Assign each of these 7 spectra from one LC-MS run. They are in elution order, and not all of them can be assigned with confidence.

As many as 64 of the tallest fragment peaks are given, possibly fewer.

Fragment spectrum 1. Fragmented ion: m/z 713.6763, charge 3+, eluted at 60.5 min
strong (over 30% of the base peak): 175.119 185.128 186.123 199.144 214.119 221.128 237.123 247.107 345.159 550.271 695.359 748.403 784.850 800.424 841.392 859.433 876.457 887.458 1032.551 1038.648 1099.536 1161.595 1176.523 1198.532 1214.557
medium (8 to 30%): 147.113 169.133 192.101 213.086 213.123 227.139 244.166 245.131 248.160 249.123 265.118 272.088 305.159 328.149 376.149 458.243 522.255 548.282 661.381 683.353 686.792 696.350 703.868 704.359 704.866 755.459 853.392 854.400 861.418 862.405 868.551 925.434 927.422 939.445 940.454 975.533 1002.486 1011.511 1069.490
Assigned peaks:
- 147.113: y1
- 186.123: a2
- 214.119: b2
- 345.159: b3
- 458.243: b4
- 686.792: y13^2+
- 784.850: y15^2+
- 841.392: y16^2+
- 927.422: y8
Possible identities:
1) NVMLLPVGSADDGAH[Carbamidomethyl]SQNEK (speculative)
2) NVMLLPVGSADDGAHSQNE[Carbamidomethyl]K (speculative)
The doubt is over which residue is modified.
Observed mass: 2138.007 Da

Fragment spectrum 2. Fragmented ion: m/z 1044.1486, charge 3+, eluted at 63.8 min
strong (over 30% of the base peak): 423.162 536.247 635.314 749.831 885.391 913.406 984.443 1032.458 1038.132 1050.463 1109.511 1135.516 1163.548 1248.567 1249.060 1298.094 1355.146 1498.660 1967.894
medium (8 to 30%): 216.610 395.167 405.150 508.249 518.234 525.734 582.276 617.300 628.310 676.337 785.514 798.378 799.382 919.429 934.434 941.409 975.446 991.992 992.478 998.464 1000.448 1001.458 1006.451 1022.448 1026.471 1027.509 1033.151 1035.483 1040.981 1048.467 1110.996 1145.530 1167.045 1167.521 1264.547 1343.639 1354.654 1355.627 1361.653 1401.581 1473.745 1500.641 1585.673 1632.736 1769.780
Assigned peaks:
- 395.167: a4
- 405.150: b4-H2O
- 423.162: b4
- 508.249: a5
- 518.234: b5-H2O
- 525.734: b9^2+
- 536.247: b5
- 582.276: b10^2+
- 617.300: b6-H2O
- 635.314: b6
- 676.337: y5
- 749.831: y12^2+
- 798.378: b7
- 799.382: b7 13C
- 885.391: y15^2+
- 913.406: b8
- 919.429: y7
- 975.446: y17-H2O^2+
- 984.443: y17^2+
- 998.464: b18^2+
- 1032.458: b9-H2O
- 1038.132: prec-H2O^3+
- 1040.981: y18^2+
- 1048.467: y8
- 1050.463: b9
- 1109.511: y19^2+
- 1135.516: y9
- 1145.530: b10-H2O
- 1163.548: b10
- 1248.567: y21^2+
- 1249.060: y21^2+ 13C
- 1264.547: y10
- 1298.094: y22^2+
- 1343.639: b12-H2O
- 1361.653: b12
- 1498.660: y12
- 1585.673: y13
- 1769.780: y15
- 1967.894: y17
Possible identities:
1) [Acetyl]-EGGHIVYDHLPTPSSPHESENEEC[Carbamidomethyl]VRI (fair)
Observed mass: 3129.424 Da

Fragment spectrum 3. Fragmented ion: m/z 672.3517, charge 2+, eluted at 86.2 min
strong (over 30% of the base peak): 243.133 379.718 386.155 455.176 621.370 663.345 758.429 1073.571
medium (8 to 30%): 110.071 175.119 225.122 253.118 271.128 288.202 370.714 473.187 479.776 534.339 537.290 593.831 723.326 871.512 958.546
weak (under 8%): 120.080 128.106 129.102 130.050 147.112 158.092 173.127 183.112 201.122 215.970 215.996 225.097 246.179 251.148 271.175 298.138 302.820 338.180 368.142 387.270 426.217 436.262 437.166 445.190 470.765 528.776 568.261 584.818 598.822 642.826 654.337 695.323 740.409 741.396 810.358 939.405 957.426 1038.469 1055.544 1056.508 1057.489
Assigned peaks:
- 110.071: imm H
- 120.080: imm F
- 130.050: a1
- 158.092: y1-NH3
- 173.127: SL-CO internal
- 175.119: y1
- 183.112: SL-H2O internal
- 201.122: SL internal
- 225.097: HS internal
- 243.133: a2
- 251.148: LH internal
- 253.118: b2-H2O
- 271.128: b2
- 271.175: y2-NH3
- 288.202: y2
- 338.180: SLH internal
- 368.142: b3-H2O
- 370.714: y6-H2O^2+
- 379.718: y6^2+
- 386.155: b3
- 387.270: y3
- 436.262: y7^2+
- 445.190: a4
- 455.176: b4-H2O
- 473.187: b4
- 479.776: y8^2+
- 528.776: y9-NH3^2+
- 534.339: y4
- 537.290: y9^2+
- 568.261: b5-H2O
- 593.831: y10^2+
- 621.370: y5
- 663.345: prec-H2O^2+
- 723.326: b6
- 741.396: y6-NH3
- 758.429: y6
- 810.358: b7
- 871.512: y7
- 957.426: b8
- 958.546: y8
- 1073.571: y9
Possible identities:
1) [Acetyl]-DLDSLHSFVLR (good)
PTMs: acetylation on the N-terminus
Formula: C60H94N16O19
Share of listed intensity explained: 88%
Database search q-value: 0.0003
Taxon: Mus musculus
Observed mass: 1342.689 Da
Stretches of unproven order: none

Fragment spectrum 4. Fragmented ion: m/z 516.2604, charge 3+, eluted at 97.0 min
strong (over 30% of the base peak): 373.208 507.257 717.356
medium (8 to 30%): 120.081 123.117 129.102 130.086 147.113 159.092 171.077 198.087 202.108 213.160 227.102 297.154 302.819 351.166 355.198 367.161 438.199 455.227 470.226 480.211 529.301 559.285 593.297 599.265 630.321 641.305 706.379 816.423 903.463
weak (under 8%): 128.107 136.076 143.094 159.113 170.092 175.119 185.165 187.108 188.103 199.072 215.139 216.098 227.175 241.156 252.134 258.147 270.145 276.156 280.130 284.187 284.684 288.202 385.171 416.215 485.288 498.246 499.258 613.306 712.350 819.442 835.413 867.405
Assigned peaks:
- 129.102: y1-H2O
- 130.086: y1-NH3
- 147.113: y1
- 213.160: a2
- 241.156: b2
- 297.154: y5^2+
- 351.166: y3
- 355.198: b3
- 416.215: y4-CH4SO
- 470.226: b4
- 480.211: y4
- 529.301: y5-CH4SO
- 593.297: y5
- 599.265: b5
- 706.379: y6
- 712.350: b6
- 835.413: y7
Possible identities:
1) [Delta:H(2)C(2)]-TLNDELEIIEGM[Oxidation]K (good)
PTMs: an acetaldehyde adduct on the N-terminus and oxidation on M12
Share of listed intensity explained: 22%
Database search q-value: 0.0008
Taxon: Mus musculus
Observed mass: 1545.759 Da
Stretches of unproven order: T1-L2, G11-M12

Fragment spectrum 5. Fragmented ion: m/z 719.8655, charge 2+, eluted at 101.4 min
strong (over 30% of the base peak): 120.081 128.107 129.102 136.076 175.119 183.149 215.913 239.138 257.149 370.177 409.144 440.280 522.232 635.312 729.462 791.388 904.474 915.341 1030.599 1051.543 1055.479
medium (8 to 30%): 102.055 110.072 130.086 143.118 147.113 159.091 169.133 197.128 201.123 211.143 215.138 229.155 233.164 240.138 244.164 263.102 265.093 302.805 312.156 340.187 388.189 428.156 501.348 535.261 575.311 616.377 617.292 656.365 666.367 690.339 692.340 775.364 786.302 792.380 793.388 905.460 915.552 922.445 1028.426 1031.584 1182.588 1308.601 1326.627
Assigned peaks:
- 120.081: imm F
- 128.107: a1
- 129.102: y1-H2O
- 130.086: y1-NH3
- 147.113: y1
- 229.155: a2
- 239.138: b2-H2O
- 257.149: b2
- 370.177: b3-H2O
- 388.189: b3
- 535.261: b4
- 575.311: y5
- 690.339: y6
- 791.388: y7
- 904.474: y8
- 1051.543: y9
- 1182.588: y10
Possible identities:
1) [Acetyl]-LTMFLTDSNNIK (good)
PTMs: acetylation on the N-terminus
Formula: C63H103N15O21S
Share of listed intensity explained: 36%
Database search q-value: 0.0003
Taxon: Mus musculus
Observed mass: 1437.716 Da
Stretches of unproven order: L1-T2, S8-I11

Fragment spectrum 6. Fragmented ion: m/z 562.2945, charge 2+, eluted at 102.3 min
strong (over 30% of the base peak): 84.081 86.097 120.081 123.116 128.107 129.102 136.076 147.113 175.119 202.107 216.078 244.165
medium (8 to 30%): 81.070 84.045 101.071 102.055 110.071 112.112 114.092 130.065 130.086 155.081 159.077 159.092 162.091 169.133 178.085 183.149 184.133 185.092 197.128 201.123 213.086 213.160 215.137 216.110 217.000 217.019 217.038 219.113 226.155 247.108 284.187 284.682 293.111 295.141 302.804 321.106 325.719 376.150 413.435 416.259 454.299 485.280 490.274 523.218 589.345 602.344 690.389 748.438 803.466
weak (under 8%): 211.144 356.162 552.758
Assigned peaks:
- 84.045: imm E-H2O
- 84.081: imm K-NH3
- 86.097: imm L/I
- 102.055: imm E
- 120.081: imm F
- 129.102: y1-H2O
- 130.086: y1-NH3
- 136.076: imm Y
- 147.113: y1
- 162.091: a1
- 219.113: a2
- 226.155: y2-H2O
- 244.165: y2
- 247.108: b2
- 376.150: b3
- 454.299: y4
- 523.218: b4
- 748.438: y6
Possible identities:
1) [Delta:H(2)C(2)]-YGEFFPLPK (good)
PTMs: an acetaldehyde adduct on the N-terminus
Share of listed intensity explained: 43%
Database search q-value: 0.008
Taxon: Mus musculus
Observed mass: 1122.574 Da
Stretches of unproven order: Y1-G2, P6-L7

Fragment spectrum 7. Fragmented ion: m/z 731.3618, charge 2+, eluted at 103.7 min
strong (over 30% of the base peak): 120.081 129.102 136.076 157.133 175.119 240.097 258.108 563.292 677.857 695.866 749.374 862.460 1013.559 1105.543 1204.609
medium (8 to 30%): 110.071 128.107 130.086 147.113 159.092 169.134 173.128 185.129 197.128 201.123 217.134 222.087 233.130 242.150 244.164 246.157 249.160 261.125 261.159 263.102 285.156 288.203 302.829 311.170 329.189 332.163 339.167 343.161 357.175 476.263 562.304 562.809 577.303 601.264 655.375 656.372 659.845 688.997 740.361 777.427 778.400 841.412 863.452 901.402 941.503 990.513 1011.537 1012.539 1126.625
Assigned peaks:
- 120.081: imm F
- 159.092: imm W
- 175.119: y1
- 240.097: b2-H2O
- 258.108: b2
- 329.189: y3
- 339.167: b3-H2O
- 343.161: VDQ internal
- 357.175: b3
- 476.263: y4
- 563.292: y5
- 749.374: y6
- 862.460: y7
- 990.513: y8
- 1105.543: y9
- 1204.609: y10
Possible identities:
1) [Acetyl]-NTVDQIWSFGPR (good)
PTMs: acetylation on the N-terminus
Formula: C66H96N18O20
Share of listed intensity explained: 37%
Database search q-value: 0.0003
Taxon: Mus musculus
Observed mass: 1460.709 Da
Stretches of unproven order: N1-T2, G10-P11

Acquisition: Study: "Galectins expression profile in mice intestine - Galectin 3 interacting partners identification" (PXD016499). Origin (species): Mus musculus. Sample conditions: strain: C57BL/6; material: jejunum enterocytes. The sample was digested using trypsin. Precursors were fragmented using HCD.